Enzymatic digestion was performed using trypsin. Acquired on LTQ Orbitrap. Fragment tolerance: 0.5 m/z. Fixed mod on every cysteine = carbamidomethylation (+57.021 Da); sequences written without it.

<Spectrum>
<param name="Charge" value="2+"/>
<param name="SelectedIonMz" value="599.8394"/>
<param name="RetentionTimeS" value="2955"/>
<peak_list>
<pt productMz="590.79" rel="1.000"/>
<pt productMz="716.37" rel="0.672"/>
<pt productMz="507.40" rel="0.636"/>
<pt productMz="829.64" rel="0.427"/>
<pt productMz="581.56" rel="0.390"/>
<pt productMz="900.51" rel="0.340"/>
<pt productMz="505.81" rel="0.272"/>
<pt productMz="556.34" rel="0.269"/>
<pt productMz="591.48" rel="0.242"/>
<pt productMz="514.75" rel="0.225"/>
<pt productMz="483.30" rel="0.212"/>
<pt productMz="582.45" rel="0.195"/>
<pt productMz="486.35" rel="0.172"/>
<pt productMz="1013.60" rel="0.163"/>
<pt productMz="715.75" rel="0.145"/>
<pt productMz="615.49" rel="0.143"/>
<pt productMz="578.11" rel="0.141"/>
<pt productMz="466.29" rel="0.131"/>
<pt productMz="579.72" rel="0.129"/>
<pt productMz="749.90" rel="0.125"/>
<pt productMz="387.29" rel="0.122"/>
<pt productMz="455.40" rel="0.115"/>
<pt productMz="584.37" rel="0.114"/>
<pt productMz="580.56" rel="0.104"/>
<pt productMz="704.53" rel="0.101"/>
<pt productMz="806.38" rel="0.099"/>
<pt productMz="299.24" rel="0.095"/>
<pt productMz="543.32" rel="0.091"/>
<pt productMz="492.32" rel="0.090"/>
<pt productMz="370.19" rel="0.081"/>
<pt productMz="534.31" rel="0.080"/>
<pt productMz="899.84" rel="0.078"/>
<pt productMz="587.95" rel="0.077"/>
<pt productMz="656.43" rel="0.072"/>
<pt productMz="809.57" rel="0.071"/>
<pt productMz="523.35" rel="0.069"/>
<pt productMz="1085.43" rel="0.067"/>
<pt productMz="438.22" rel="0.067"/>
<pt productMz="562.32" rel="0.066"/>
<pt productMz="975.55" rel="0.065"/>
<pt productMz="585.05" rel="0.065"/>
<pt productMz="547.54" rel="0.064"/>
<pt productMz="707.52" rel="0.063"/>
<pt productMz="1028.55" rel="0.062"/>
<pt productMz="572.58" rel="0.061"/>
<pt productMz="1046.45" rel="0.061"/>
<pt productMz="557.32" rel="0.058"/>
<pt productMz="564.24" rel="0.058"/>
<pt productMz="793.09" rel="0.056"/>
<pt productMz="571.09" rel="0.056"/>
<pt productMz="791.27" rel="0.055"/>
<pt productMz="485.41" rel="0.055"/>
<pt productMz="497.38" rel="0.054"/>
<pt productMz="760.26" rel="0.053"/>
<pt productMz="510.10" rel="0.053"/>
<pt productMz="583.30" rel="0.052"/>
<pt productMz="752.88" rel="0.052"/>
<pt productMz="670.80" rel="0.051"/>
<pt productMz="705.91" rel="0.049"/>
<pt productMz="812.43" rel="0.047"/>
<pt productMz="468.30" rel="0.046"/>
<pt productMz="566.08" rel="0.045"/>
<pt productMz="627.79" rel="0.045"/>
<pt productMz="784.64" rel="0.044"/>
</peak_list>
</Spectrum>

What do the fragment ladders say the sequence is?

Precursor m/z 599.8394 at 2+ works out to 1197.664 Da neutral mass.

y ions, from the C-terminus, starting at water plus a proton (19.018):
y ion 387.29: +368.27 = a gap of unknown composition
y ion 486.35: +99.06 = V
y ion 615.49: +129.14 = E
y ion 716.37: +100.88 = T
y ion 829.64: +113.27 = L/I
y ion 900.51: +70.87 = A
What remains between the final y ion and the whole peptide (MH+)? 298.16 = a gap of unknown composition

b series, read from the N-terminus, beginning at a proton (1.007):
b ion 299.24: +298.23 = a gap of unknown composition
b ion 483.30: +184.06 = a gap that may be A + L/I, or P + S (this step gives no order)
b ion 584.37: +101.07 = T
b ion 975.55: +391.18 = a gap of unknown composition
b ion 1046.45: +70.90 = A
From: last b ion; to: whole peptide (MH+ - H2O); difference: 134.21 = a gap of unknown composition

b 975.55 plus y 387.29 differs from the neutral mass plus two protons by 163.16 = Y

Together the steps give [gap 298.23]ALTEVYA[gap 134.21], with each open stretch written as its mass. L = Leu or Ile.

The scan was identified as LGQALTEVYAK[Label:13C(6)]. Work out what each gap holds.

298.23: LGQ, 298.164 by calculation
134.21: K[Label:13C(6)], 134.115 by calculation
Calculated mass 1197.670 Da; observed 1197.664 Da.

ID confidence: 99%
Matched peaks: 590.79 is prec-H2O++, 716.37 is y(6)+, 829.64 is y(7)+, 900.51 is y(8)+, 505.81 is y(9)-H2O++, 556.34 is a(6)+, 514.75 is y(9)++, 483.30 is b(5)+, 486.35 is y(4)+, 615.49 is y(5)+, 466.29 is b(5)-NH3+, 387.29 is y(3)+, 584.37 is b(6)+, 299.24 is b(3)+, 543.32 is y(10)++, 370.19 is b(4)+ or y(3)-NH3+, 975.55 is b(9)+, 1046.45 is b(10)+, 468.30 is y(4)-H2O+